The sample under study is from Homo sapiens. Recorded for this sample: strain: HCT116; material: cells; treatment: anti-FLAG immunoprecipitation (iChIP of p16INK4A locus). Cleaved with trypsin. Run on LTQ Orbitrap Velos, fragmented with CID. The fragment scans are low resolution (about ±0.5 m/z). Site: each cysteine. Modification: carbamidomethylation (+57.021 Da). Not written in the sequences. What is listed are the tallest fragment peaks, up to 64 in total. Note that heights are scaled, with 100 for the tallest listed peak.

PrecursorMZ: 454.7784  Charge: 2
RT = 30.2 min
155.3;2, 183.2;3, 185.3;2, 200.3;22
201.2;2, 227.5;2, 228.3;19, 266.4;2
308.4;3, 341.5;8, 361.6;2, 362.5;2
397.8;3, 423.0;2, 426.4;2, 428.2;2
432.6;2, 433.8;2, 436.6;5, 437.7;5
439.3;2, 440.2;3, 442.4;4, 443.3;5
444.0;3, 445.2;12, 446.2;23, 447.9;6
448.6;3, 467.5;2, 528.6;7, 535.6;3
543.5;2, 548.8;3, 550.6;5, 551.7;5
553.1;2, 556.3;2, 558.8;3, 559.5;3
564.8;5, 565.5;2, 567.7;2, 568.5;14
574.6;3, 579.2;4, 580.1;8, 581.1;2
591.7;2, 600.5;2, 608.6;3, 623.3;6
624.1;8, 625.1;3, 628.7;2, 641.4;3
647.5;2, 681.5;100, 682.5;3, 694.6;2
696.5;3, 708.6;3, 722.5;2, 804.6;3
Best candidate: NIITNLSK[Label:13C(6)] (95%)
Molecular formula: C33[13C]6H71N11O13
Mass error: -1.3 ppm
Backbone bonds with an ion: 4 of 7
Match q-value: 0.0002
Order not fixed by the main ion series: N5-K8
Fragment assignments: 568.5 is y5, 681.5 is y6, 397.8 is y7^2, 228.3 is b2, 442.4 is b4, 200.3 is a2, 446.2 is precursor-H2O^2, 682.5 is y6 13C